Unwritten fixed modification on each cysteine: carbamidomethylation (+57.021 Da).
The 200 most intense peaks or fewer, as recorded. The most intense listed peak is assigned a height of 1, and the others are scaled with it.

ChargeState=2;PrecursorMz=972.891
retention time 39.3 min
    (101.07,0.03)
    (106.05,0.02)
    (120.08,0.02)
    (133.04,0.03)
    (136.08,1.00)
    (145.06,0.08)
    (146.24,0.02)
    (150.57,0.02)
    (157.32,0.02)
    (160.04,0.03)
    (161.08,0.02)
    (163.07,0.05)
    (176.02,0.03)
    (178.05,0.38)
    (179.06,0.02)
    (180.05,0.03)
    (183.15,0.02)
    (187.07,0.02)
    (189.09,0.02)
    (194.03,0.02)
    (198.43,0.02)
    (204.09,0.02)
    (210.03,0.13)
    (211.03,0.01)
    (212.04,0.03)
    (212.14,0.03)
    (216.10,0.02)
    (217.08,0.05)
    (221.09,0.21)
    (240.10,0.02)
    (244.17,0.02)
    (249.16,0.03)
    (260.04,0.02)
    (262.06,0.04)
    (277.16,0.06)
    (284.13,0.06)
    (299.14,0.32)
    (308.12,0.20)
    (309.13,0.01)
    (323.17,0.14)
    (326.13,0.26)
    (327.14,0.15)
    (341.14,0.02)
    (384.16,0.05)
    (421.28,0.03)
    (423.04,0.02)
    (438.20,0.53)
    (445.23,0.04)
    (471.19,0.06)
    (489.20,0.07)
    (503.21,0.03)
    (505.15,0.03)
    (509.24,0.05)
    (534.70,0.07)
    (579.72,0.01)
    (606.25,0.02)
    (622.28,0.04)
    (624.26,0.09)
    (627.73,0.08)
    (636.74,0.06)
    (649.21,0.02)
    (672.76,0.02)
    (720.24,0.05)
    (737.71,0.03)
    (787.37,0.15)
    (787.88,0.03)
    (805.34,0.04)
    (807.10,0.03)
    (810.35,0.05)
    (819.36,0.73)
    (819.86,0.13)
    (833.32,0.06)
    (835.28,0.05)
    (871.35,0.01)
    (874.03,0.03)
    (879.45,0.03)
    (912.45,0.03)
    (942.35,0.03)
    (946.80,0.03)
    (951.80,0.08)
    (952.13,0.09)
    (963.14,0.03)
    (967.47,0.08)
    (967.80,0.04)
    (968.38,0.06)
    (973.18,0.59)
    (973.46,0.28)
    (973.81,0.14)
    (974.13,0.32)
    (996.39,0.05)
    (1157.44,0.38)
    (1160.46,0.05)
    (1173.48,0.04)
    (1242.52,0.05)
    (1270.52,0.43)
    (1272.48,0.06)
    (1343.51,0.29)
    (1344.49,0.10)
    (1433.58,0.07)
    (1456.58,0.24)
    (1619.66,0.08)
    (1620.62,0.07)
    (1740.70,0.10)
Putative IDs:
1. DAPPQDPSCCSGALYYGS (99%)
Monoisotopic mass: 1943.7666 Da
Matched intensity: 36%
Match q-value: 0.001
Protein's organism: Homo sapiens
Observed mass: 1943.767 Da
Order not fixed by the main ion series: D1-A2, P4-Q5, P7-C9, C10-G12
Peak assignments:
106.05	y1
163.07	y2
326.13	y3
489.20	y4
187.07	b2
284.13	b3
509.24	b5
624.26	b6
968.38	b9
1272.48	b12
1343.51	b13
1456.58	b14
1619.66	b15
145.06	y2-H2O
308.12	y3-H2O
471.19	y4-H2O
1740.70	y16-H2O
606.25	b6-H2O
216.10	internal SGA
323.17	internal PPQ
341.14	internal PQD
384.16	internal YYG
438.20	internal PPQD
505.15	internal PSCC
649.21	internal PSCCSG
101.07	Imm-Q
133.04	Imm-C(cam)
136.08	Imm-Y
309.13	y3-H2O M+1

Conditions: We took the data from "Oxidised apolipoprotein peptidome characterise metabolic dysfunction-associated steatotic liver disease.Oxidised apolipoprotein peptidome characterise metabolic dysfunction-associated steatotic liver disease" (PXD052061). The sample comes from Homo sapiens. Sample details: material: serum. Keep in mind that nobody digested this sample with a protease before measuring it. Data acquired on Q Exactive.